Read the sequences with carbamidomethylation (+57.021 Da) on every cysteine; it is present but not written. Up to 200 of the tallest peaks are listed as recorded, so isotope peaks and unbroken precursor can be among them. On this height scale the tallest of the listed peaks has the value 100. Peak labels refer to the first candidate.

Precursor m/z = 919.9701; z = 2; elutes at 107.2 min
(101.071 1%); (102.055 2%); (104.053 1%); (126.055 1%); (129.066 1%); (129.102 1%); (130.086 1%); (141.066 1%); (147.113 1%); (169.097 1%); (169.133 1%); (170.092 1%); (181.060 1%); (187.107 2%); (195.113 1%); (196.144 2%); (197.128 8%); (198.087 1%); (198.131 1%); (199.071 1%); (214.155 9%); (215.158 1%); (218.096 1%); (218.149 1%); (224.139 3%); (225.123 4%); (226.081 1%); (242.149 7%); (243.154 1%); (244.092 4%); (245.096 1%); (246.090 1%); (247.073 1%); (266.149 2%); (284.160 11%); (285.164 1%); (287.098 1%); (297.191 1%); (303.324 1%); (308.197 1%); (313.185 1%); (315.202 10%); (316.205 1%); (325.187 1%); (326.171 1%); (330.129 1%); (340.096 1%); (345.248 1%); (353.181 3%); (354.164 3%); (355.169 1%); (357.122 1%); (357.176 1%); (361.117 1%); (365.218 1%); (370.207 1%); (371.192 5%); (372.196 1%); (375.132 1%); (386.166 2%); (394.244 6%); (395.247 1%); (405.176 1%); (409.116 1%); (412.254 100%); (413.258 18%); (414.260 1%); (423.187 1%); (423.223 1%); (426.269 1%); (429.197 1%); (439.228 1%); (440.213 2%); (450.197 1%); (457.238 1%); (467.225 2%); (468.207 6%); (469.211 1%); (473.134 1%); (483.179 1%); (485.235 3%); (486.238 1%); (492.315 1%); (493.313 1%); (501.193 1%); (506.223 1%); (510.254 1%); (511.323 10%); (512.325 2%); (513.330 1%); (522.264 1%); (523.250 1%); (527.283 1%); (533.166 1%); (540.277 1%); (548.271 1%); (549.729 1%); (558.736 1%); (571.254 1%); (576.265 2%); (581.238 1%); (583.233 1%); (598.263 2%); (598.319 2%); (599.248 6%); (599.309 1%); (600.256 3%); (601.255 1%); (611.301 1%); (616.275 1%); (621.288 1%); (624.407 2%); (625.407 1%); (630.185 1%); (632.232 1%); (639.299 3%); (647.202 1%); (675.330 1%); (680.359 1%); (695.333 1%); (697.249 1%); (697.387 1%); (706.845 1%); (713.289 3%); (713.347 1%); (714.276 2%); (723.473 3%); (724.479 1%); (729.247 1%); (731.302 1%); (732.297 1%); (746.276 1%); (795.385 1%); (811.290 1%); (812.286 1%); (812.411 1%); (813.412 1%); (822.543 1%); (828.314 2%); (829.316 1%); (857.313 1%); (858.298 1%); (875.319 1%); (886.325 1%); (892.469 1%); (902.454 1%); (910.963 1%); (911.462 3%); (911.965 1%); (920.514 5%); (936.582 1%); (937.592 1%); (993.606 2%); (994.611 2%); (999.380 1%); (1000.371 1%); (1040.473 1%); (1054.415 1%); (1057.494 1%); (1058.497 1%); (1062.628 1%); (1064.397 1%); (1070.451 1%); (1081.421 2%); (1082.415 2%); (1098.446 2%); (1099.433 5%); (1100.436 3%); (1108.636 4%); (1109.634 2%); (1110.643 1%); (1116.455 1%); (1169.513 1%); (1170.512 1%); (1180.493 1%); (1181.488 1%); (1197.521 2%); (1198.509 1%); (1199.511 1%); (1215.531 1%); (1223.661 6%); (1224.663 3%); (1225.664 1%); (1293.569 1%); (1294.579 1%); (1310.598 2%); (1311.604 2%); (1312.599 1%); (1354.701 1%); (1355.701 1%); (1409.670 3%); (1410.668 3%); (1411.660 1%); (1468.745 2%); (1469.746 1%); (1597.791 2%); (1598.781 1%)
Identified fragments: 147.113 (y1 +K), 218.149 (y2 +A), 315.202 (y3 +P), 412.254 (y4 +P), 511.323 (y5 +V), 624.407 (y6 +I), 723.473 (y7 +V), 1597.791 (y15), 242.149 (b2 +QL), 357.176 (b3 +D), 1116.455 (b10), 1215.531 (b11 +V), 129.102 (y1-H2O), 130.086 (y1-NH3), 297.191 (y3-H2O), 394.244 (y4-H2O), 224.139 (b2-H2O), 225.123 (b2-NH3), 1098.446 (b10-H2O), 1099.433 (b10-NH3), 1197.521 (b11-H2O), 1198.509 (b11-NH3), 1310.598 (b12-H2O), 1409.670 (b13-H2O), 101.071 (a1), 214.155 (a2), 910.963 (parent-H2O^2), 911.462 (parent-NH3^2), 169.097 (internal PA), 169.133 (internal VP-CO), 195.113 (internal PP), 197.128 (internal VP), 218.096 (internal NM-CO), 246.090 (internal NM), 247.073 (internal MD), 266.149 (internal PPA), 287.098 (internal DGN), 361.117 (internal DNM), 365.218 (internal VPPA), 104.053 (immonium M), 198.131 (internal VP+i), 215.158 (a2+i), 243.154 (b2+i), 316.205 (y3+i), 395.247 (y4-H2O+i), 413.258 (y4+i), 414.260 (y4+2i), 512.325 (y5+i), 513.330 (y5+2i), 625.407 (y6+i), 724.479 (y7+i), 911.965 (parent-NH3^2+i), 1100.436 (b10-NH3+i), 1199.511 (b11-NH3+i), 1311.604 (b12-H2O+i), 1312.599 (b12-H2O+2i), 1410.668 (b13-H2O+i), 1411.660 (b13-H2O+2i), 1598.781 (y15+i)
Possible sequences: {"QLDNMDDGNIVIVPPAK": 0.60, "QLDNMDDGNVIIVPPAK": 0.15, "another sequence or form": 0.25}
The order of two neighbouring residues is in doubt.

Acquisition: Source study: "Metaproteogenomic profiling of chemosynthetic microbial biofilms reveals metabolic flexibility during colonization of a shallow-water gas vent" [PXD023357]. Recorded for this sample: organism: microbial mat metagenome (Epsilon- and Gammaproteobacteria); material: filamentous microbial biofilm; setting: shallow-water marine gas vent, about 3 m depth; extract: total protein, Laemmli buffer and urea, in-gel trypsin digest; method: label-free nanoLC-MS/MS, C18, Q Exactive HF, data-dependent acquisition. The proteins had been digested by trypsin.